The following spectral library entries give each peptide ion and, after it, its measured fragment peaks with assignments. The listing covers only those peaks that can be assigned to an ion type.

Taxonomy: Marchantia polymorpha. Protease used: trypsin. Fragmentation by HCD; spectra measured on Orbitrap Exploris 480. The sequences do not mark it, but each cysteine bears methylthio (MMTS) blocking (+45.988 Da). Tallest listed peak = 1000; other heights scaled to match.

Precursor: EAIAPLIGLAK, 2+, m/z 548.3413
(129.102; 164) "y1-H2O"
(130.086; 60) "y1-NH3"
(141.102; 90) "int(AP-CO)"
(147.113; 146) "y1"
(157.133; 117) "int(AI-CO)"
(169.096; 109) "int(AP)"
(173.092; 365) "a2"
(183.076; 212) "b2-H2O"
(183.149; 161) "int(PL-CO)"
(185.128; 80) "int(AI)"
(201.086; 536) "b2"
(201.123; 133) "y2-NH3"
(211.144; 135) "int(PL)"
(218.149; 85) "y2"
(282.180; 57) "int(IAP)"
(296.159; 290) "b3-H2O"
(314.170; 152) "b3"
(324.227; 79) "int(PLI)"
(331.234; 43) "y3"
(355.233; 41) "int(IGLA)"
(356.241; 388) "y7²⁺"
(381.247; 140) "int(PLIG)"
(388.254; 283) "y4"
(494.333; 121) "int(PLIGL)"
(501.338; 198) "y5"
(565.370; 117) "int(PLIGLA)"
(614.423; 116) "y6"
(711.475; 1000) "y7"
(782.511; 413) "y8"
(895.596; 120) "y9"
ID confidence: 99%

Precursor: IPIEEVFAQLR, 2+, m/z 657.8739
(120.081; 59) "immonium F"
(175.119; 95) "y1"
(183.149; 752) "a2"
(201.123; 26) "int(EV-CO)"
(211.144; 426) "b2"
(215.138; 39) "int(IE-CO)"
(229.118; 25) "int(EV)"
(243.134; 40) "int(IE)"
(288.203; 36) "y2"
(324.228; 32) "b3"
(340.186; 147) "int(PIE)"
(372.175; 29) "int(IEE)"
(469.228; 102) "int(PIEE)"
(487.296; 119) "y4"
(568.297; 23) "int(PIEEV)"
(601.330; 199) "y10²⁺"
(634.366; 308) "y5"
(733.433; 240) "y6"
(844.465; 47) "y7-H2O"
(862.477; 392) "y7"
(973.512; 68) "y8-H2O"
(991.519; 1000) "y8"
(1104.604; 459) "y9"
(1201.654; 208) "y10"
ID confidence: 99%

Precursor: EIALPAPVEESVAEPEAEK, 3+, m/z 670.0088
(129.102; 110) "y1-H2O"
(141.102; 160) "int(PA-CO)"
(147.113; 141) "y1"
(157.133; 55) "int(IA-CO)"
(159.113; 97) "int(SV-CO)"
(169.097; 293) "int(PA)"
(169.133; 250) "int(PV-CO)"
(185.129; 56) "int(IA)"
(187.108; 65) "int(SV)"
(197.128; 277) "int(PV)"
(199.107; 69) "int(EP-CO)"
(201.087; 83) "int(AE)"
(215.139; 479) "a2"
(225.123; 64) "b2-H2O"
(227.102; 139) "int(EP)"
(243.133; 301) "b2"
(258.145; 80) "y2-H2O"
(259.092; 93) "int(EE)"
(266.148; 74) "int(PAP)"
(268.164; 83) "int(APV)"
(276.155; 72) "y2"
(282.181; 104) "int(ALP)"
(296.160; 301) "b3-H2O"
(298.139; 179) "int(AEP)"
(314.170; 459) "b3"
(326.170; 274) "int(PVE)"
(347.191; 174) "y3"
(365.218; 180) "int(PAPV)"
(399.260; 59) "a4"
(409.243; 100) "b4-H2O"
(427.181; 183) "int(AEPE)"
(427.254; 144) "b4"
(455.213; 205) "int(PVEE)"
(494.261; 156) "int(PAPVE)"
(542.246; 77) "int(PVEES)"
(555.276; 69) "y5-H2O"
(573.286; 1000) "y5"
(595.345; 195) "b6"
(623.303; 183) "int(PAPVEE)"
(684.316; 143) "y6-H2O"
(702.329; 256) "y6"
(707.339; 161) "y13²⁺"
(773.366; 832) "y7"
(791.388; 71) "y15²⁺"
(872.434; 213) "y8"
(959.466; 280) "y9"
(1088.511; 150) "y10"
(1217.549; 198) "y11"
(1413.671; 70) "y13"
(1414.665; 84) "y13 isotope"
ID confidence: 99%

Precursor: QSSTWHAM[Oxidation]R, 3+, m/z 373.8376
(153.065; 178) "y2-NH3²⁺"
(159.091; 989) "immonium W"
(175.119; 600) "y1"
(199.071; 253) "b2-NH3"
(233.630; 706) "y4-CH4SO²⁺"
(258.157; 209) "y2-CH4SO"
(265.629; 583) "y4²⁺"
(322.154; 158) "y2"
(326.669; 396) "y5-CH4SO²⁺"
(329.192; 965) "y3-CH4SO"
(355.156; 236) "b6-H2O²⁺"
(358.667; 278) "y5²⁺"
(393.192; 505) "y3"
(409.193; 226) "y6²⁺"
(420.709; 232) "y7-CH4SO²⁺"
(452.711; 281) "y7²⁺"
(466.250; 1000) "y4-CH4SO"
(530.252; 592) "y4"
(652.331; 376) "y5-CH4SO"
ID confidence: 99%

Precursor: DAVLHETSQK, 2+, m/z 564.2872
(129.102; 594) "y1-H2O"
(130.086; 293) "y1-NH3"
(143.118; 59) "int(AV-CO)"
(147.112; 474) "y1"
(159.076; 379) "a2"
(171.112; 81) "int(AV)"
(187.071; 964) "b2"
(223.155; 59) "int(LH-CO)"
(251.149; 136) "int(LH)"
(257.161; 92) "y2-H2O"
(258.144; 169) "a3"
(267.107; 104) "int(HE)"
(286.139; 709) "b3"
(350.217; 76) "int(VLH)"
(362.203; 129) "y3"
(365.179; 423) "y6²⁺"
(368.156; 111) "int(HET)"
(380.190; 78) "int(LHE)"
(399.227; 67) "b4"
(413.207; 69) "y7-NH3²⁺"
(421.720; 376) "y7²⁺"
(463.251; 338) "y4"
(471.256; 270) "y8²⁺"
(506.774; 126) "y9²⁺"
(508.285; 86) "a5"
(536.281; 142) "b5"
(555.774; 70) "parent-NH3²⁺"
(574.281; 96) "y5-H2O"
(592.292; 406) "y5"
(665.323; 123) "b6"
(711.336; 109) "y6-H2O"
(712.326; 100) "y6-NH3"
(729.351; 1000) "y6"
(766.367; 93) "b7"
(825.409; 100) "y7-NH3"
(835.389; 112) "b8-H2O"
(842.435; 677) "y7"
(853.411; 74) "b8"
(941.504; 106) "y8"
ID confidence: 99%

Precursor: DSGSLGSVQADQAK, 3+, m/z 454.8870
(129.102; 391) "y1-H2O"
(130.086; 132) "y1-NH3"
(147.113; 200) "y1"
(175.071; 522) "a2"
(185.056; 287) "b2-H2O"
(203.066; 502) "b2"
(218.150; 347) "y2"
(242.077; 196) "b3-H2O"
(297.154; 247) "int(SVQ-H2O)"
(315.130; 382) "int(QAD)"
(315.165; 242) "int(SVQ)"
(321.664; 267) "y6-H2O²⁺"
(328.198; 178) "y3-H2O"
(329.109; 229) "b4-H2O"
(329.181; 296) "y3-NH3"
(346.208; 234) "y3"
(347.120; 201) "b4"
(414.198; 159) "int(VQAD)"
(442.193; 138) "b5-H2O"
(443.187; 127) "int(QADQ)"
(461.236; 320) "y4"
(532.270; 1000) "y5"
(586.245; 172) "b7-H2O"
(642.320; 220) "y6-H2O"
(643.304; 871) "y6-NH3"
(660.329; 758) "y6"
(903.452; 167) "y9"
ID confidence: 99%